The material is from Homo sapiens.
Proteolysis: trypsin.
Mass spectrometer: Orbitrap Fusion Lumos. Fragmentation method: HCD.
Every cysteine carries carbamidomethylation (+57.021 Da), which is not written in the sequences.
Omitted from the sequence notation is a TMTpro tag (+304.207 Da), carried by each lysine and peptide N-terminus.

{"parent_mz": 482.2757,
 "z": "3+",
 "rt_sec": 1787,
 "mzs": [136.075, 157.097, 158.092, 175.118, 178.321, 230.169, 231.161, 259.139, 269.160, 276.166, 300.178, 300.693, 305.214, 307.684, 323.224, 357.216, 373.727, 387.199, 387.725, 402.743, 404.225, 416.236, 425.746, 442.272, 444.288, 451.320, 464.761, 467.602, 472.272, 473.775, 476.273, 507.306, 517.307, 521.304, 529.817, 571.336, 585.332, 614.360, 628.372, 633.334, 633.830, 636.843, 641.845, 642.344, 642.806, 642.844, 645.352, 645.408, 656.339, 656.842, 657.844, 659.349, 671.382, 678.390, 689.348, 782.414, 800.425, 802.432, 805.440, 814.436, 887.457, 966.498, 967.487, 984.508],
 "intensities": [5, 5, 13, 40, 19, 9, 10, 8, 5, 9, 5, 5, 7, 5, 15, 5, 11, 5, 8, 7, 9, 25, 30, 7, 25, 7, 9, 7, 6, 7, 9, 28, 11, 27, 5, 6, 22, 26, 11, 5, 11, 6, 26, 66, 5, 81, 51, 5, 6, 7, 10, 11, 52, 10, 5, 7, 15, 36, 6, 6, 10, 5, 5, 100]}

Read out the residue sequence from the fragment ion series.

Precursor neutral mass is 1443.805 Da (m/z 482.2757, charge state 3+).

y series (read from the C-terminus; start 19.018, water plus a proton):
y1 175.118: +156.100 = R
y2 276.166: +101.048 = T
y3 404.225: +128.059 = Q
y4 517.307: +113.082 = L/I
y5 614.360: +97.053 = P
y6 671.382: +57.022 = G
y7 800.425: +129.043 = E
y8 887.457: +87.032 = S
y9 984.508: +97.051 = P
Whole peptide (MH+) minus the last y ion: 460.30 = R with the terminal +304.21

Matched peptide: RPSEGPLQTR. Calculated mass: 1443.812 Da. These steps cannot tell L from I.

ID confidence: 0.99
Peak identities:
175.118	y1
276.166	y2
404.225	y3
517.307	y4
614.360	y5
307.684	y5++
671.382	y6
800.425	y7
887.457	y8
984.508	y9
231.161	b1++
387.725	b4++
416.236	b5++
464.761	b6++
521.304	b7++
585.332	b8++
158.092	y1-NH3
259.139	y2-NH3
387.199	y3-NH3
782.414	y7-H2O
966.498	y9-H2O
967.487	y9-NH3
628.372	b3-NH3
814.436	b5-NH3
476.273	parent-H2O+++
305.214	cleaved tag